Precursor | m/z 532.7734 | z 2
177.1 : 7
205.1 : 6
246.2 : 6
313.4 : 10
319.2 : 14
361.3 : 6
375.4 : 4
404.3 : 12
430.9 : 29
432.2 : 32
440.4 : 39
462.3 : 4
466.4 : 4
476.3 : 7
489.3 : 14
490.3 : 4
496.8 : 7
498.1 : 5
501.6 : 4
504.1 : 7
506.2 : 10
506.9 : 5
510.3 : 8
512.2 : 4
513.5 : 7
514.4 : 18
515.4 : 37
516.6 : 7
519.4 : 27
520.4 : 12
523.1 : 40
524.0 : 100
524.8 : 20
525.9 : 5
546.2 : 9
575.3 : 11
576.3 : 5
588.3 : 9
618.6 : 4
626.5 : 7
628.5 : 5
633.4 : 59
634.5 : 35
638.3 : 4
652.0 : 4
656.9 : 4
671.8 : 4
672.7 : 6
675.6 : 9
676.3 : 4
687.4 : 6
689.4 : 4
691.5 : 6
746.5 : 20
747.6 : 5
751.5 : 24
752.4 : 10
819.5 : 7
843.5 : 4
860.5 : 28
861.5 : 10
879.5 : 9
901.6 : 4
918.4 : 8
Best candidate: GFNINGTDVK
Match confidence: 99%
Other contenders: nothing close
Formula: C46H73N13O16 | Precursor error: +2.3 ppm | Protein: Ras-related protein Rab-12 (CGI_10027206, K1QYQ0) | Protein positions: 69-78 | Stretches of unproven order: G1-F2
Labelled peaks:
177.1 : 7 a2
205.1 : 6 b2
246.2 : 6 y2
313.4 : 10 n/a
319.2 : 14 b3
361.3 : 6 y3
375.4 : 4 n/a
404.3 : 12 a4
430.9 : 29 y8++
432.2 : 32 b4
440.4 : 39 n/a
462.3 : 4 y4
466.4 : 4 n/a
476.3 : 7 n/a
489.3 : 14 n/a
490.3 : 4 n/a
496.8 : 7 n/a
498.1 : 5 n/a
501.6 : 4 n/a
504.1 : 7 n/a
506.2 : 10 n/a
506.9 : 5 n/a
510.3 : 8 n/a
512.2 : 4 n/a
513.5 : 7 n/a
514.4 : 18 n/a
515.4 : 37 n/a
516.6 : 7 n/a
519.4 : 27 y5
520.4 : 12 y5 13C
523.1 : 40 n/a
524.0 : 100 prec-H2O++
524.8 : 20 n/a
525.9 : 5 n/a
546.2 : 9 b5
575.3 : 11 a6
576.3 : 5 n/a
588.3 : 9 n/a
618.6 : 4 n/a
626.5 : 7 n/a
628.5 : 5 n/a
633.4 : 59 y6
634.5 : 35 n/a
638.3 : 4 n/a
652.0 : 4 n/a
656.9 : 4 n/a
671.8 : 4 n/a
672.7 : 6 n/a
675.6 : 9 n/a
676.3 : 4 n/a
687.4 : 6 b7-NH3
689.4 : 4 n/a
691.5 : 6 n/a
746.5 : 20 y7
747.6 : 5 y7 13C
751.5 : 24 n/a
752.4 : 10 n/a
819.5 : 7 b8
843.5 : 4 y8-NH3
860.5 : 28 y8
861.5 : 10 y8 13C
879.5 : 9 n/a
901.6 : 4 n/a
918.4 : 8 b9

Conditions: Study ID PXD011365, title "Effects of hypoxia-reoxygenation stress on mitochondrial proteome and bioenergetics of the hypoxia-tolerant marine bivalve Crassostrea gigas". The sample was taken from Magallana gigas. Sample conditions: material: gill mitochondria; extract: phosphoprotein-enriched mitochondrial proteins. Protease used: trypsin. Fragment m/z values are accurate only to about 0.5.